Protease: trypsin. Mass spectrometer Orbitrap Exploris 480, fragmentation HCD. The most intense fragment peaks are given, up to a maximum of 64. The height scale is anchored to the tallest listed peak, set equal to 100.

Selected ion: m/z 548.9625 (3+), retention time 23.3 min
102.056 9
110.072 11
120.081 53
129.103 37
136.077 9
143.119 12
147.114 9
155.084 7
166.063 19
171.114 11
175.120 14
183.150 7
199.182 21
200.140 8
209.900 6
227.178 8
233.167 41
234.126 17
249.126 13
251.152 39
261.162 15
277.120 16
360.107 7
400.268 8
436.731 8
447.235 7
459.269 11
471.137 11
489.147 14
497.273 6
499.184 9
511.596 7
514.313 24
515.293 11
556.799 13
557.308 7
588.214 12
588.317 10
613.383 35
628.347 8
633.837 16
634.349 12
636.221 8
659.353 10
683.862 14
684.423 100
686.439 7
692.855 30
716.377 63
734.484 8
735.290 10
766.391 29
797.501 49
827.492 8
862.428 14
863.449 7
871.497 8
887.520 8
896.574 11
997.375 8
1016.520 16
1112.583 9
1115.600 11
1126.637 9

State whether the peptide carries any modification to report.
Negative.

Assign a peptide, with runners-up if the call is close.
1. IFEEDDVIAVNRPK: very strong

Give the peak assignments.
147.114: y1
400.268: y3
514.313: y4
613.383: y5
684.423: y6
797.501: y7
896.574: y8
1126.637: y10
628.347: y11++
692.855: y12++
766.391: y13++
261.162: b2
129.103: y1-H2O
497.273: y4-NH3
683.862: y12-H2O++
233.167: a2
143.119: int(AV-CO)
171.114: int(AV)
249.126: int(FE-CO)
277.120: int(FE)
360.107: int(EDD)
489.147: int(EEDD)
102.056: immonium E
120.081: immonium F